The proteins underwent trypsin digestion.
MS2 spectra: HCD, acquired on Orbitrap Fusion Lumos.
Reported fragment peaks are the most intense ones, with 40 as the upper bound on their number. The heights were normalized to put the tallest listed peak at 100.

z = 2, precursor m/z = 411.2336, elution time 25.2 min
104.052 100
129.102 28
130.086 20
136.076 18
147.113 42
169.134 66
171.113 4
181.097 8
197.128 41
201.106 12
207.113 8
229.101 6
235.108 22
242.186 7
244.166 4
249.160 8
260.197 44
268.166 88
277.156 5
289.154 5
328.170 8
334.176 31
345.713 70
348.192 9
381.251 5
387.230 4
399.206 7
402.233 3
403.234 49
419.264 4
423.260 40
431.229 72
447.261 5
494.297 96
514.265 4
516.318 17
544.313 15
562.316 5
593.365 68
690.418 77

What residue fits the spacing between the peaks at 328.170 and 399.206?
The peaks are 71.036 apart, matching alanine (A) with residue mass 71.037.

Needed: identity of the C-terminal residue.
It is lysine (K).

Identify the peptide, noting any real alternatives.
MPVAYLK - confident

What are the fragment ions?
m/z 104.052: M immonium
m/z 129.102: y1-H2O
m/z 130.086: y1-NH3
m/z 136.076: Y immonium
m/z 147.113: y1
m/z 169.134: int(PV-CO)
m/z 171.113: int(VA)
m/z 197.128: int(PV)
m/z 201.106: a2
m/z 207.113: int(AY-CO)
m/z 229.101: b2
m/z 235.108: int(AY)
m/z 242.186: y2-H2O
m/z 249.160: int(YL-CO)
m/z 260.197: y2
m/z 268.166: int(PVA)
m/z 277.156: int(YL)
m/z 328.170: b3
m/z 334.176: int(VAY)
m/z 345.713: y6(2+)
m/z 348.192: int(AYL)
m/z 399.206: b4
m/z 423.260: y3
m/z 431.229: int(PVAY)
m/z 447.261: int(VAYL)
m/z 494.297: y4
m/z 544.313: int(PVAYL)
m/z 593.365: y5
m/z 690.418: y6

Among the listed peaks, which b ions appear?
b2, b3 and b4.

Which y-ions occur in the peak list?
y1, y2, y3, y4, y5 and y6.